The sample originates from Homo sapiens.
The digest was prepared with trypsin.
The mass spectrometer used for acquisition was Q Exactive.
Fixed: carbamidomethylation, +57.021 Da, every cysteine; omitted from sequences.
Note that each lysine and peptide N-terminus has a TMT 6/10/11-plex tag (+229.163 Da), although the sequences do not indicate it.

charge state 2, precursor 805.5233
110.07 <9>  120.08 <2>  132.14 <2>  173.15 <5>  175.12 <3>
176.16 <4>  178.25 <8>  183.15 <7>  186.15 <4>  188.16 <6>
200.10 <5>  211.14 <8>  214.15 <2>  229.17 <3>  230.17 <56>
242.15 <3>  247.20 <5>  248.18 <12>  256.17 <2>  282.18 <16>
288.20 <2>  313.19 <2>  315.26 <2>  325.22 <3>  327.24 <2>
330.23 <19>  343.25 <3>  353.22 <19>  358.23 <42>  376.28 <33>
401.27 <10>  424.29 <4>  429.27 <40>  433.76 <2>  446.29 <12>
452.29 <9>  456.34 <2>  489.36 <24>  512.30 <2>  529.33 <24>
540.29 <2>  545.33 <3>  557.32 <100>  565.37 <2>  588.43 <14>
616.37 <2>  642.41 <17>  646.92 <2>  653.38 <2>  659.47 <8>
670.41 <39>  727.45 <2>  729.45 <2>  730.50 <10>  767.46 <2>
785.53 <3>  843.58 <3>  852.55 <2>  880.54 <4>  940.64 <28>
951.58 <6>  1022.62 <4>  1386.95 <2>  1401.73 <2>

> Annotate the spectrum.
376.28 = y1 +K, 489.36 = y2 +I, 588.43 = y3 +V, 659.47 = y4 +A, 730.50 = y5 +A, 843.58 = y6 +L, 940.64 = y7 +P, 358.23 = b1 +Q, 429.27 = b2 +A, 557.32 = b3 +Q, 670.41 = b4 +I, 767.46 = b5 +P, 880.54 = b6 +L, 951.58 = b7 +A, 1022.62 = b8 +A, 540.29 = b3-NH3, 653.38 = b4-NH3, 330.23 = a1, 401.27 = a2, 529.33 = a3, 642.41 = a4, 852.55 = a6, 183.15 = internal-IP-CO, 200.10 = internal-AQ, 211.14 = internal-IP, 214.15 = internal-QI-CO, 242.15 = internal-QI, 256.17 = internal-LAA, 282.18 = internal-PLA, 313.19 = internal-AQI, 353.22 = internal-PLAA, 452.29 = internal-QIPL, 565.37 = internal-PLAAVI, 230.17 = intact tag

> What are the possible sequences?
QAQIPLAAVIK
How sure: 90%

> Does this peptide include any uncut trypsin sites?
None were missed.